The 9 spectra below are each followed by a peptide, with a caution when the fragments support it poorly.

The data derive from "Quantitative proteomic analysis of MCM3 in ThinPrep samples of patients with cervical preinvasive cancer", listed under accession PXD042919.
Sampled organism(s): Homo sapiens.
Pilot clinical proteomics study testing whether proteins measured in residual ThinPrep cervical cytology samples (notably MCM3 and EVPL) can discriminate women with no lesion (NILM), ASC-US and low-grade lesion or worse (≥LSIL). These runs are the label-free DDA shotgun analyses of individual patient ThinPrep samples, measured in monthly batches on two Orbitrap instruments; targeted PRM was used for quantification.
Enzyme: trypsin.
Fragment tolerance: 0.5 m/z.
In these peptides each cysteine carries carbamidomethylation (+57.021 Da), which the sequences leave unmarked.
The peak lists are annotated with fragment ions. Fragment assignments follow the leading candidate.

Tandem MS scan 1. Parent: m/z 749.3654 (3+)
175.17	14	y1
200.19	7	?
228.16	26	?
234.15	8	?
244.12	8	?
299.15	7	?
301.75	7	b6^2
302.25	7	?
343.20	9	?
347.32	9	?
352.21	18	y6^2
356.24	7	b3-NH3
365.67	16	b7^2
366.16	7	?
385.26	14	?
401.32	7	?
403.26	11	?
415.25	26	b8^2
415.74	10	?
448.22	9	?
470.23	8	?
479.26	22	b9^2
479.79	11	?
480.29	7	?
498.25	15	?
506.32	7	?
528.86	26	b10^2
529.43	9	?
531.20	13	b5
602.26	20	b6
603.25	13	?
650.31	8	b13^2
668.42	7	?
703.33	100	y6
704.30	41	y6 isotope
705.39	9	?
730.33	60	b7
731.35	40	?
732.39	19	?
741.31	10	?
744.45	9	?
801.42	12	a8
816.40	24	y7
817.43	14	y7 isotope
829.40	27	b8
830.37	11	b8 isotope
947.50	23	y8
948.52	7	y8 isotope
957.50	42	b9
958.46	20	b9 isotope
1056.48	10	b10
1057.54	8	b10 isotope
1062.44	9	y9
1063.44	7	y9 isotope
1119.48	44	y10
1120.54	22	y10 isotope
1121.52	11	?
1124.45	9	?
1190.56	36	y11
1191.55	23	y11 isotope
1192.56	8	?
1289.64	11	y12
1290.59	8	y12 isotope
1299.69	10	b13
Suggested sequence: RESTGAQVQVAGDMLPNSTER (confidence 99%)
Monoisotopic mass: 2245.0757 Da; Cleavages seen: 12 of 20; Neutral mass: 2245.074 Da; Specificity: one end was not made by the enzyme

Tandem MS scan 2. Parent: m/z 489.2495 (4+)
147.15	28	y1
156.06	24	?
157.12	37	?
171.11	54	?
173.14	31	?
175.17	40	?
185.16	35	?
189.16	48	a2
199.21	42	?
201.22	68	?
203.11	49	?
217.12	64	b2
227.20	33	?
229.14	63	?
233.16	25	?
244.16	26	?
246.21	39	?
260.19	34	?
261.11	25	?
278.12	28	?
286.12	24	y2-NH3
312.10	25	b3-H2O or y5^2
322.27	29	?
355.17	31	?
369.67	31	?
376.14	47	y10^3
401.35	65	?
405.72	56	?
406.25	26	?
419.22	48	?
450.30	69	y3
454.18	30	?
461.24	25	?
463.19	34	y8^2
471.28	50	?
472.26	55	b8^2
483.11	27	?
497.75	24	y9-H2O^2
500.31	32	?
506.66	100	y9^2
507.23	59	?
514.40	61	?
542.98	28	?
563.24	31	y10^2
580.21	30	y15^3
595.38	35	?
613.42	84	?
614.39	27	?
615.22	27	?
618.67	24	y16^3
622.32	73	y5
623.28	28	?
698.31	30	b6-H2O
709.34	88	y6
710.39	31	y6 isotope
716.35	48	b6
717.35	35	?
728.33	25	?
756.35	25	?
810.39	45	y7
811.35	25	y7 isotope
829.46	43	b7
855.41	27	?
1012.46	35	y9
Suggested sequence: TDLE[Methyl]KDIISDTSGDFRK (confidence 60%); else TDLEKD[Methyl]IISDTSGDFRK (confidence 15%); else TDLEK[Methyl]DIISDTSGDFRK (confidence 15%)
The site of the modification is ambiguous.
Neutral mass: 1952.969 Da

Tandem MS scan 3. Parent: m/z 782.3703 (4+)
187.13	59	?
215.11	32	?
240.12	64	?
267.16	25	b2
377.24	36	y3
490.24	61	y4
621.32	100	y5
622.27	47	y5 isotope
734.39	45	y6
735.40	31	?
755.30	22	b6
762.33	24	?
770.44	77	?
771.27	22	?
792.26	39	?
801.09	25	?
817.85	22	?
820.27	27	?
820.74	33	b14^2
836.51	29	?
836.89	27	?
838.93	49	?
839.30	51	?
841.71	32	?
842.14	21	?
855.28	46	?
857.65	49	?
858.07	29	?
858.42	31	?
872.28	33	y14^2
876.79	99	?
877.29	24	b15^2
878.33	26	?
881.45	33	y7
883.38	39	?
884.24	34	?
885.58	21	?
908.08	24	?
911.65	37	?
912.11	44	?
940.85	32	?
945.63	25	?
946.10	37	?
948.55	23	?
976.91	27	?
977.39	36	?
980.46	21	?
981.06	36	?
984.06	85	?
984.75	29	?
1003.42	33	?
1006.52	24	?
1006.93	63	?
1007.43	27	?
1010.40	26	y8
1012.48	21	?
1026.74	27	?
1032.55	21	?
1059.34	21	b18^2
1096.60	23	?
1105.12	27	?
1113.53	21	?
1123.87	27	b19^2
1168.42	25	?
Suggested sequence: EHIMEDLDTNADKQLSFEEFIMLMAR (confidence 90%)
Monoisotopic mass: 3125.4508 Da; Cleavages seen: 11 of 25; Neutral mass: 3125.452 Da; Specificity: one end was not made by the enzyme

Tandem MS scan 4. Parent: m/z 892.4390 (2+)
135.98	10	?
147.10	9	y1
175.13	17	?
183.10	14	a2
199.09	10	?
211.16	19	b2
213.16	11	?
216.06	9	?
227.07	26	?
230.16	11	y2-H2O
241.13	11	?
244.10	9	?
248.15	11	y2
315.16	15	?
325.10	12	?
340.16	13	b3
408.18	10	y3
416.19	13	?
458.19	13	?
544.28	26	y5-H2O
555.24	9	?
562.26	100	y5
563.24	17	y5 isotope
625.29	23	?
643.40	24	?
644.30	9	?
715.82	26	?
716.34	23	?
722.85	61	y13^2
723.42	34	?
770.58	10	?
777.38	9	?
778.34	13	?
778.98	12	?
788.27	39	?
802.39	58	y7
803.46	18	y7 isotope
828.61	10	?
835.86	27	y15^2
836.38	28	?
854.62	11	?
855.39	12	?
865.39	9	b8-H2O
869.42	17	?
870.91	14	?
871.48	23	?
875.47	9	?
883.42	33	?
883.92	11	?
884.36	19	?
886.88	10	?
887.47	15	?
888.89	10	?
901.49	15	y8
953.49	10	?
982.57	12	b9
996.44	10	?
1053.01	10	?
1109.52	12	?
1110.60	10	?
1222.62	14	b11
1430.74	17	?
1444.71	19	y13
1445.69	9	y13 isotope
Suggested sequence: IPEPGCTKVPE[Methyl]PGCTK (confidence 80%)
Neutral mass: 1782.863 Da

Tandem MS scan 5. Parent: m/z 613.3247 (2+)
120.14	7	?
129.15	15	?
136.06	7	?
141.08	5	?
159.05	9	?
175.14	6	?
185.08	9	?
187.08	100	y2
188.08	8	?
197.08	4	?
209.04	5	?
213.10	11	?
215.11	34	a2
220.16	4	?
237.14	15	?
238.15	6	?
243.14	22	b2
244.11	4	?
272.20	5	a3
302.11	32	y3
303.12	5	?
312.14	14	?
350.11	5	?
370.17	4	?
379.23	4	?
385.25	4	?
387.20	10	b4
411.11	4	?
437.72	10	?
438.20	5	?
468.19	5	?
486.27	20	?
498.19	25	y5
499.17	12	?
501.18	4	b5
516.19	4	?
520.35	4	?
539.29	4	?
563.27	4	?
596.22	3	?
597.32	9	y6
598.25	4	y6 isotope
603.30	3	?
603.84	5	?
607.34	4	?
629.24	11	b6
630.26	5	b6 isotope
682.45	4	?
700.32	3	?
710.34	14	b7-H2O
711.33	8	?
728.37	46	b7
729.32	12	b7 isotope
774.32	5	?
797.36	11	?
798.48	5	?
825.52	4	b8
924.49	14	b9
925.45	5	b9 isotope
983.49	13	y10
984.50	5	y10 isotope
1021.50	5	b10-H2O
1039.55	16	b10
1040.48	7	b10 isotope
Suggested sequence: IEGSNKVPVDPA (confidence 99%)
Monoisotopic mass: 1224.6350 Da; Cleavages seen: 8 of 11; Neutral mass: 1224.635 Da; Specificity: one end was not made by the enzyme

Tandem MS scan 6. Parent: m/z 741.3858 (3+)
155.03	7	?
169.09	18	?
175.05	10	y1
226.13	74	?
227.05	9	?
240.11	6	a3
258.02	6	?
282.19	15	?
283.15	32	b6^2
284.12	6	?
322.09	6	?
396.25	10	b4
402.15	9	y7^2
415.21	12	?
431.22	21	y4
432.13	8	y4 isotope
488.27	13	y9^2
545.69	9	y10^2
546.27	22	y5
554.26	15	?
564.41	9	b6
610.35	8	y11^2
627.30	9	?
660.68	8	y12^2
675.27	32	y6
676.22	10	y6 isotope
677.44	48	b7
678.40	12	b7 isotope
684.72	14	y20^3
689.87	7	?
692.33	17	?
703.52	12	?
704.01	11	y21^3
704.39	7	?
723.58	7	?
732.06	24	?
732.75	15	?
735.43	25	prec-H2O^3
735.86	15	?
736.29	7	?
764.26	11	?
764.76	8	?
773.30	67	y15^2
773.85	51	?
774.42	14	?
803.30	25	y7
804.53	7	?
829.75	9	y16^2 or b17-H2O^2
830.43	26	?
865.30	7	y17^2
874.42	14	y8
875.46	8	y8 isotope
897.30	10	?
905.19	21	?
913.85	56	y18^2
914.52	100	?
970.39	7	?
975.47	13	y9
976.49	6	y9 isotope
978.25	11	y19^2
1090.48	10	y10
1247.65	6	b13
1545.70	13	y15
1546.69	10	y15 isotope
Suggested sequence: LGPKPALPAGTEDTAKEDAANR (confidence 99%)
Monoisotopic mass: 2221.1339 Da; Cleavages seen: 17 of 21; Neutral mass: 2221.136 Da; Specificity: one end was not made by the enzyme

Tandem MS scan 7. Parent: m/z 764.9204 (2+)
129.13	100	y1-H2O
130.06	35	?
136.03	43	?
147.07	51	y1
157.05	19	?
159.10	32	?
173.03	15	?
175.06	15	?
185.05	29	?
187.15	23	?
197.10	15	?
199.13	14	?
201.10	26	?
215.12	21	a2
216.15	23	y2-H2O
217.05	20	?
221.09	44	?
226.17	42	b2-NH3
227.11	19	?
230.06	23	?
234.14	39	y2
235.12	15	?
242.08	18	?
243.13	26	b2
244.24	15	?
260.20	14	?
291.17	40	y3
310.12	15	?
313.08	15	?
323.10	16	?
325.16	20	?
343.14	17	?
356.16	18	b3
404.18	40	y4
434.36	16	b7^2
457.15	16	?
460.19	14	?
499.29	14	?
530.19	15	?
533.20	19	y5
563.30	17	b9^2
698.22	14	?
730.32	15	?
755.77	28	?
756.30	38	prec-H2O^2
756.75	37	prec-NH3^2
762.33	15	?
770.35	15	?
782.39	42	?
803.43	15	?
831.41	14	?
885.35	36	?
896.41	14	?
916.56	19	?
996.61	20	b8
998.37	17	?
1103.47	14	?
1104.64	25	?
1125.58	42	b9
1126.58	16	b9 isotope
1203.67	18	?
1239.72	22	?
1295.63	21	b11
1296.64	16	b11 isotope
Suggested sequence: NQLLRIEEELGSK (confidence 99%)
Monoisotopic mass: 1527.8257 Da; Cleavages seen: 8 of 12; Neutral mass: 1527.826 Da; Specificity: one end was not made by the enzyme

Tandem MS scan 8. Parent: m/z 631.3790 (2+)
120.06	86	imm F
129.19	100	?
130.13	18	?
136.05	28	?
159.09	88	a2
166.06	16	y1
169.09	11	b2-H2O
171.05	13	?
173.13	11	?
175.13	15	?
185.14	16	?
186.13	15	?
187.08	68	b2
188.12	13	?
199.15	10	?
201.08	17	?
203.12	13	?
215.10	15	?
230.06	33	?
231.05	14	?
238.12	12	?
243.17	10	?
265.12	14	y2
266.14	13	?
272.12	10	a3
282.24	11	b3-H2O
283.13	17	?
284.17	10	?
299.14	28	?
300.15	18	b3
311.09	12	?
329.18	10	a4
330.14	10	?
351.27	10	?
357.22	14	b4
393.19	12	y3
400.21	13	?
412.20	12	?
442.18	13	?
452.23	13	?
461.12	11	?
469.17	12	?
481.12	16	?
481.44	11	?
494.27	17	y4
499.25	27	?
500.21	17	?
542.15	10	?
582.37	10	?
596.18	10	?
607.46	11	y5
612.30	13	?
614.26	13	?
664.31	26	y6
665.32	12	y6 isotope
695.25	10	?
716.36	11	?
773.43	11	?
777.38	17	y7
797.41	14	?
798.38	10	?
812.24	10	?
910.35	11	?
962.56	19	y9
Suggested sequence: SVLGQLGITKVF (confidence 99%)
Monoisotopic mass: 1260.7442 Da; Cleavages seen: 10 of 11; Neutral mass: 1260.743 Da; Specificity: one end was not made by the enzyme

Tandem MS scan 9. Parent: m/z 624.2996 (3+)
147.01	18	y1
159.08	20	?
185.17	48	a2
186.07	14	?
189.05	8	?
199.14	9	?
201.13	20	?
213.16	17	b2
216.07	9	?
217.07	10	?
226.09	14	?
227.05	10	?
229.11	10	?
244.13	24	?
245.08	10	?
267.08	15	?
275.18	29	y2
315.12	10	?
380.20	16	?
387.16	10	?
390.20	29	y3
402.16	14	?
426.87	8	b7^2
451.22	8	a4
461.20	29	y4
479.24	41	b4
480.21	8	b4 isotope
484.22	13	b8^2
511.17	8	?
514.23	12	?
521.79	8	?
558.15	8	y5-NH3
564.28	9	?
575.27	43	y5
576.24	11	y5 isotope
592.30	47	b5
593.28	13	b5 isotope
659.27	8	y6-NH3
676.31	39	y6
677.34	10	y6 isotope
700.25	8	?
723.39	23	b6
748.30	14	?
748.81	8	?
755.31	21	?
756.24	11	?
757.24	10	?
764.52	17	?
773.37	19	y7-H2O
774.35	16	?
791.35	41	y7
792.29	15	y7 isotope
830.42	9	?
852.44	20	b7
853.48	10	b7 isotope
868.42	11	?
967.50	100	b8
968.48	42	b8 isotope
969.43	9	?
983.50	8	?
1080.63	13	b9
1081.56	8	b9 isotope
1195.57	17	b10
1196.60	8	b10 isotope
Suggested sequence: VIEHIMEDLDTNADKQ (confidence 99%)
Monoisotopic mass: 1869.8778 Da; Cleavages seen: 13 of 15; Neutral mass: 1869.877 Da; Specificity: one end was not made by the enzyme